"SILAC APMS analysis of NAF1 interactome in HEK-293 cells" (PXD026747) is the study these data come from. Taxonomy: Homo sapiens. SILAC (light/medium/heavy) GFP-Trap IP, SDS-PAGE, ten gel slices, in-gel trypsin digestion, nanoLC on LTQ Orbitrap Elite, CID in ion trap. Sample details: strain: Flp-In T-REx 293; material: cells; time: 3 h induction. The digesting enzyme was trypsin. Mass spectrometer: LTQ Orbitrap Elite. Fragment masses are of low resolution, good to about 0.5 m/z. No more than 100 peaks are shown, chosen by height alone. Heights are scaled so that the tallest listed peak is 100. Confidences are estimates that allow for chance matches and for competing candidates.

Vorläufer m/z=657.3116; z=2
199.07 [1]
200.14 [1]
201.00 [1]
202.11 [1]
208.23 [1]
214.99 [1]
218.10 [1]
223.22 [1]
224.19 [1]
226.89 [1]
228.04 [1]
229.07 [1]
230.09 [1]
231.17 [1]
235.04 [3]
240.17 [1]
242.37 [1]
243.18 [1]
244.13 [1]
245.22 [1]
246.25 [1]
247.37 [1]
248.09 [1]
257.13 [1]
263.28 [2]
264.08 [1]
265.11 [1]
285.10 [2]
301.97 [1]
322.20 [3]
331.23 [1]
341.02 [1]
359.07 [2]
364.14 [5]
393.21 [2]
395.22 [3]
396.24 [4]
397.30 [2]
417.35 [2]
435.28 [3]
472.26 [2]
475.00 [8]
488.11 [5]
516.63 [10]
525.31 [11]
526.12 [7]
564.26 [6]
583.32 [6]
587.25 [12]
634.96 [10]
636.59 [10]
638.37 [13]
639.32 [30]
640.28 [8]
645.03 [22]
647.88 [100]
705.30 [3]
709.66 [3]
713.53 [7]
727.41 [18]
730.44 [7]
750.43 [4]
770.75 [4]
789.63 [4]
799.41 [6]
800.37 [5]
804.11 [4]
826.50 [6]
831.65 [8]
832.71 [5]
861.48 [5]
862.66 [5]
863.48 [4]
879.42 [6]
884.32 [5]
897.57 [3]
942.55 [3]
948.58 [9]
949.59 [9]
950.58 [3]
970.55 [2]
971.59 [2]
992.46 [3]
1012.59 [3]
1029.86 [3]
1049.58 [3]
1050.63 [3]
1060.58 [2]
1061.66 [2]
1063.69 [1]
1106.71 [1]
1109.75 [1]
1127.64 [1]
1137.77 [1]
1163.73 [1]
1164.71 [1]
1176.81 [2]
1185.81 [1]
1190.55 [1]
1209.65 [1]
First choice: DADDAVYELNGK(+4)
ID confidence: very strong
Formula: C55H80[2H]4N14O23
Intensity explained: 35%
Backbone bonds with an ion: 7 of 11
Neutral mass: 1312.609 Da
Order not shown by the fragments: D1-D3, N10-K12
Explained peaks: [(647.88, "prec-18^2"), (727.41, "y6"), (587.25, "b6"), (826.50, "y7"), (488.11, "b5"), (861.48, "b8-18"), (750.43, "b7"), (897.57, "y8"), (992.46, "b9"), (322.20, "y3"), (435.28, "y4"), (1012.59, "y9"), (417.35, "y4-18")]